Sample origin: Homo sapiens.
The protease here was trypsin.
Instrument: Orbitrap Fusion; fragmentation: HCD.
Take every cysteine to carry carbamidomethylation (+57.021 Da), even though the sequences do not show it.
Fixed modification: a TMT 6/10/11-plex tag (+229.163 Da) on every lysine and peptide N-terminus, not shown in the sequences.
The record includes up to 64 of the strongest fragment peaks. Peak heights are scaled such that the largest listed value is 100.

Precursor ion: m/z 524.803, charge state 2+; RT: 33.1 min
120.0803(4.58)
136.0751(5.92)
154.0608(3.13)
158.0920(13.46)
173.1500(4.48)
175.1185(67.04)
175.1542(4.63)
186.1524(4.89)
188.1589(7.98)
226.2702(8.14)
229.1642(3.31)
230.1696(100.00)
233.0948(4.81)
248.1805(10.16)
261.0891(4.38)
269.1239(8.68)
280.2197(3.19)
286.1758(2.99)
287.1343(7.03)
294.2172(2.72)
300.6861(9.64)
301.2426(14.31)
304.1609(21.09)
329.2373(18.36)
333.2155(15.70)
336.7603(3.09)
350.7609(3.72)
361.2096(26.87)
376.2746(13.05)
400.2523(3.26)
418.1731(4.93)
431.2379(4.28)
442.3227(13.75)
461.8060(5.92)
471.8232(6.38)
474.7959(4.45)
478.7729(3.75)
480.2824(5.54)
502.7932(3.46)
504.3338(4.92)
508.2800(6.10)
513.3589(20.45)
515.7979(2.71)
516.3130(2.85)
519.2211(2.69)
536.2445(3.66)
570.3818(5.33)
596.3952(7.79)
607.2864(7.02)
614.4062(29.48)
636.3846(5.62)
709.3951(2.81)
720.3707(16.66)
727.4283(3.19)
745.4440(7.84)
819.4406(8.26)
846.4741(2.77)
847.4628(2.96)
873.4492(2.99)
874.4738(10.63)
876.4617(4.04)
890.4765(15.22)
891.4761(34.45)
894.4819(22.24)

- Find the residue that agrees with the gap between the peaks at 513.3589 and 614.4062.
  They sit 101.0473 apart, and that matches threonine (T) (residue mass 101.0477).

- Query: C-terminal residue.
  Arginine [R].

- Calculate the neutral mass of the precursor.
  Multiplying (m/z − 1.00728) by 2 gives a neutral mass of 1047.591 Da.

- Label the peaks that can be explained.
  m/z 158.0920: y1-NH3
m/z 175.1185: y1
m/z 230.1696: intact tag
m/z 286.1758: LAT internal
m/z 287.1343: y2-NH3
m/z 301.2426: a1
m/z 304.1609: y2
m/z 329.2373: b1
m/z 418.1731: y3-NH3
m/z 442.3227: b2
m/z 513.3589: b3
m/z 515.7979: prec-H2O++
m/z 519.2211: y4-NH3
m/z 536.2445: y4
m/z 596.3952: b4-H2O
m/z 607.2864: y5
m/z 614.4062: b4
m/z 720.3707: y6
m/z 727.4283: b5-H2O
m/z 745.4440: b5

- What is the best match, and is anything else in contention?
  VLATMER
How sure: 99%